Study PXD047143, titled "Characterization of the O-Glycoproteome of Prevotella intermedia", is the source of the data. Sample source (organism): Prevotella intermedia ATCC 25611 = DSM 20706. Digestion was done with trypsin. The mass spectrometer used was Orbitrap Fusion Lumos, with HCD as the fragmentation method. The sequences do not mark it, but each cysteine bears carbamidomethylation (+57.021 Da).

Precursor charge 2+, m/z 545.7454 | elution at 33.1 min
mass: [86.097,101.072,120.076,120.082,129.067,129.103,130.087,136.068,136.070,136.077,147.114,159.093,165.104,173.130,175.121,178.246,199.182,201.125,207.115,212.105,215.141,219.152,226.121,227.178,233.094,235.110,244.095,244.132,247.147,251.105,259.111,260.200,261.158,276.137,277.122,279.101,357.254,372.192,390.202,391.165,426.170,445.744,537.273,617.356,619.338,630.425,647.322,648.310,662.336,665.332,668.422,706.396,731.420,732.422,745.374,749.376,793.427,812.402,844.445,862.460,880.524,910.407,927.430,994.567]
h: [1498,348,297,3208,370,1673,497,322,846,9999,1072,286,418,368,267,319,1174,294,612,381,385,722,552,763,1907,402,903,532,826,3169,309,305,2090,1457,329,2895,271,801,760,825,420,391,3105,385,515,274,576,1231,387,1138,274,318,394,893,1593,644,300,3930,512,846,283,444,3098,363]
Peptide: YDFQFENK
Reliability: high
Could also be: none close
Formula: C51H67N11O16; Precursor mass error: -0.4 ppm; Matched intensity: 67%; Stretches of unproven order: none
Assigned peaks:
mz,ion
101.072,imm. Q
120.082,imm. F
129.103,y1-18
130.087,y1-17
136.077,imm. Y
147.114,y1
244.095,int EN
244.132,y2-17
251.105,a2
259.111,int FE-18
261.158,y2
276.137,int FQ
277.122,int FE
279.101,b2
372.192,y3-18
390.202,y3
391.165,int DFQ
426.170,b3
537.273,y4
647.322,y5-18
648.310,y5-17
665.332,y5
812.402,y6
910.407,y7-17
927.430,y7